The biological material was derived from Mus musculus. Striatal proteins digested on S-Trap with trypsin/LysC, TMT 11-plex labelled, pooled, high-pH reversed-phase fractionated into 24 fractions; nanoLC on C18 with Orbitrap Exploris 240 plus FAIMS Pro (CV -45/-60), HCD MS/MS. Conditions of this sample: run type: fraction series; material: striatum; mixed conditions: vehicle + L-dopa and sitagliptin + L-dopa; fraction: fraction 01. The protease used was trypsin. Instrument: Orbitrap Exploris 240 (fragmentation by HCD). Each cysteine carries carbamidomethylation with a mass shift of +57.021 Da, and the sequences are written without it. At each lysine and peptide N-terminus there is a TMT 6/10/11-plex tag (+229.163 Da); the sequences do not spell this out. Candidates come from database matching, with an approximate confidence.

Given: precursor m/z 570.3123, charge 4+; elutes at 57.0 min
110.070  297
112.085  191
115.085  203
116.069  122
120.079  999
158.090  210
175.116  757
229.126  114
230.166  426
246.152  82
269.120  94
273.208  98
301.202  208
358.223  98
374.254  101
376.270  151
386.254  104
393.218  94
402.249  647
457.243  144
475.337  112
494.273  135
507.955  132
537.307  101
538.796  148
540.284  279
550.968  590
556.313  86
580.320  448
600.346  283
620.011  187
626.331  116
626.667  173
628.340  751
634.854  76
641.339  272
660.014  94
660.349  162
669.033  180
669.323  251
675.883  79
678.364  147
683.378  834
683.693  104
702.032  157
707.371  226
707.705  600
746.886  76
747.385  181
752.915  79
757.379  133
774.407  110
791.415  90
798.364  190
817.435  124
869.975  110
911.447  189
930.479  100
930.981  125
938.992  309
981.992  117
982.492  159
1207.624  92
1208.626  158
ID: ATPEERPKLEEFFAR
Confidence in the match: 99%
Chemical formula: C98[13C]8H166N24[15N]2O29; Theoretical neutral mass: 2277.2523 Da; Error: -14.1 ppm; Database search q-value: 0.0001; Source protein: Glucose-6-phosphate 1-dehydrogenase X (G6pdx, Q00612); Residues: 90-104; Precursor neutral mass: 2277.220 Da
Fragment assignments:
  120.08 Imm-F
  683.38 y9^2+
  175.12 y1
  628.34 b4
  402.25 b2
  550.97 y11^3+
  580.32 b11^3+
  230.17 intact tag
  938.99 y13^2+
  600.35 a4
  540.28 y4
  669.32 y5
  158.09 y1-NH3
  301.20 b1
  112.09 Imm-R-NH3
  798.36 y6
  911.45 y7
  626.67 y13^3+ M+1
  660.35 y14^3+ M+1
  678.36 b13^3+
  457.24 b6^2+
  757.38 b5
  507.96 y10^3+
  930.98 y13-NH3^2+ M+1
  817.44 y11-NH3^2+
  626.33 y13^3+
  229.13 y2-NH3
  869.98 b11^2+
  374.25 a2
  537.31 b10^3+
  930.48 y13-NH3^2+
  273.21 a1
  660.01 y14^3+
  393.22 y3
  246.15 y2
  675.88 b8-NH3^2+
  752.92 y10-NH3^2+
  634.85 y8^2+